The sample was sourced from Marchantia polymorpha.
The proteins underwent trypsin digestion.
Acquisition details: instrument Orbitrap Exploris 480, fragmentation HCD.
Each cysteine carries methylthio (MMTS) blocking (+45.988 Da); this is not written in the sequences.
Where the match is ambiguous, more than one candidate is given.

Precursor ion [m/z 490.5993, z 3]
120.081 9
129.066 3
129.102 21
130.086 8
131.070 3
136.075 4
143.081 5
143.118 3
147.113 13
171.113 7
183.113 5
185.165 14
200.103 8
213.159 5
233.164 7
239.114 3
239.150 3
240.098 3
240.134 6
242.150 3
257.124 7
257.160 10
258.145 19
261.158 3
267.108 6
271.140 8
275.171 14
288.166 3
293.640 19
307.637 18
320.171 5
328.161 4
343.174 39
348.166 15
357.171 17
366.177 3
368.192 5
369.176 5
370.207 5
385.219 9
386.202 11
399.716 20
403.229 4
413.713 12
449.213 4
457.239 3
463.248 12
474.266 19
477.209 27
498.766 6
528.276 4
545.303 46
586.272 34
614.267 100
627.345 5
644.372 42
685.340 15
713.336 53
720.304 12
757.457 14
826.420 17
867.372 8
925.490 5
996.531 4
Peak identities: 147.113 -> y1 | 275.171 -> y2 | 403.229 -> y3 | 474.266 -> y4 | 545.303 -> y5 | 644.372 -> y6 | 757.457 -> y7 | 348.166 -> b3 | 477.209 -> b4 | 614.267 -> b5 | 307.637 -> b5²⁺ | 713.336 -> b6 | 357.171 -> b6²⁺ | 826.420 -> b7 | 413.713 -> b7²⁺ | 925.490 -> b8 | 463.248 -> b8²⁺ | 996.531 -> b9 | 498.766 -> b9²⁺ | 129.102 -> y1-H2O | 130.086 -> y1-NH3 | 257.160 -> y2-H2O | 258.145 -> y2-NH3 | 385.219 -> y3-H2O | 386.202 -> y3-NH3 | 457.239 -> y4-NH3 | 528.276 -> y5-NH3 | 627.345 -> y6-NH3 | 183.113 -> a2 | 320.171 -> a3 | 449.213 -> a4 | 586.272 -> a5 | 685.340 -> a6 | 143.081 -> internal AA | 143.118 -> internal VA-CO | 171.113 -> internal VA | 185.165 -> internal VI-CO | 200.103 -> internal AQ | 213.159 -> internal VI | 239.114 -> internal HE-CO | 242.150 -> internal VAA | 257.124 -> internal QQ | 267.108 -> internal HE | 271.140 -> internal AAQ | 328.161 -> internal AQQ | 366.177 -> internal VHE | 370.207 -> internal VAAQ
Peptide: (pyro)-QVHEHVIVAAQQK (prob. 0.99)
Molecular formula: C65H104N20O19
Mass error: -1.8 ppm
Explained intensity: 81%
Source protein: RNA helicase (AXG93_4735s1010, A0A176WQ92)